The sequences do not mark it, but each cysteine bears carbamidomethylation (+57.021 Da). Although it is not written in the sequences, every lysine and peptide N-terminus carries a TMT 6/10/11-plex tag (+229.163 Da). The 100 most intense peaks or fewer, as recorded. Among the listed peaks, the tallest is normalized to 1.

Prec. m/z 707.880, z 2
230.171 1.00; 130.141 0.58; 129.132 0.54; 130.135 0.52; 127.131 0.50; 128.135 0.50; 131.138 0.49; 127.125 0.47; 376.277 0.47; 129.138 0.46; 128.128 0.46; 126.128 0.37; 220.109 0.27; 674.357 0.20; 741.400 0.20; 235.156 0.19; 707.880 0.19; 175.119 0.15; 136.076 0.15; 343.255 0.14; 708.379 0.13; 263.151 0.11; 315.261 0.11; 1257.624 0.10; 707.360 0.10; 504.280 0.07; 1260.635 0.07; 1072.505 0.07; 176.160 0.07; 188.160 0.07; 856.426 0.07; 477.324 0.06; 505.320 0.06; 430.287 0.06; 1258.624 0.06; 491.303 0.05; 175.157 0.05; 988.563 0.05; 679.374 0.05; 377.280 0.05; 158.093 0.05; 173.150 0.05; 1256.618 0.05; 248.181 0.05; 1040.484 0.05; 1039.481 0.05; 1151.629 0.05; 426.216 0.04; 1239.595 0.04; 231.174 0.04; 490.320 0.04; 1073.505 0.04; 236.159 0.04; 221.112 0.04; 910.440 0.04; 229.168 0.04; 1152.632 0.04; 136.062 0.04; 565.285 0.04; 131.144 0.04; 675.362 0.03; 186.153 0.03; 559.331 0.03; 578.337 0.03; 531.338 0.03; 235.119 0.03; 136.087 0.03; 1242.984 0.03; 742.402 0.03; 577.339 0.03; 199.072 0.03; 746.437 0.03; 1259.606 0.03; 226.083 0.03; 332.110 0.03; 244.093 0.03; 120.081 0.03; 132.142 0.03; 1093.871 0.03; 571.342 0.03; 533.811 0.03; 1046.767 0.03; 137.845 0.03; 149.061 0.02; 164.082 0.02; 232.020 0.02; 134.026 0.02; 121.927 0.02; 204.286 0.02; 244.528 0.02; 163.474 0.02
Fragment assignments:
  376.277 y1
  491.303 y2
  578.337 y3
  741.400 y4
  856.426 y5
  1072.505 y7
  343.255 b1
  430.287 b2
  559.331 b3
  674.357 b4
  1039.481 b7
  315.261 a1
  531.338 a3
  707.880 precursor^2
  332.110 int SEN[Deamidated]
  136.076 immonium Y
  230.171 tag ion
  126.128 reporter ion
  127.125 reporter ion
  127.131 reporter ion
  128.128 reporter ion
  128.135 reporter ion
  129.132 reporter ion
  129.138 reporter ion
  130.135 reporter ion
  130.141 reporter ion
  131.138 reporter ion
  131.144 reporter ion
  132.142 reporter ion isotope
  231.174 tag ion isotope
  377.280 y1 isotope
  675.362 b4 isotope
  708.379 precursor^2 isotope
  742.402 y4 isotope
  1040.484 b7 isotope
  1073.505 y7 isotope
Candidate sequences:
#1 ISEN[Deamidated]YSDK 0.99
Modifications: deamidation on N4
Formula: C56[13C]8H101N11[15N]2O22
Explained intensity: 74%
Cleavages seen: 7 of 7
From protein: Electrogenic sodium bicarbonate cotransporter 1 (Slc4a4, O88343)
Location: 60-67
Taxon: Mus musculus
Stretches of unproven order: none

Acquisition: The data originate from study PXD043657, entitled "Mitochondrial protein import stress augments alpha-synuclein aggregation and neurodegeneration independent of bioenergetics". Sample organism: Mus musculus. Sample details: material: spinal cord, Triton X-100 insoluble fraction; extract: 0.5% Triton X-100 insoluble fraction. Cleaved with trypsin. MS used: Orbitrap Fusion Lumos.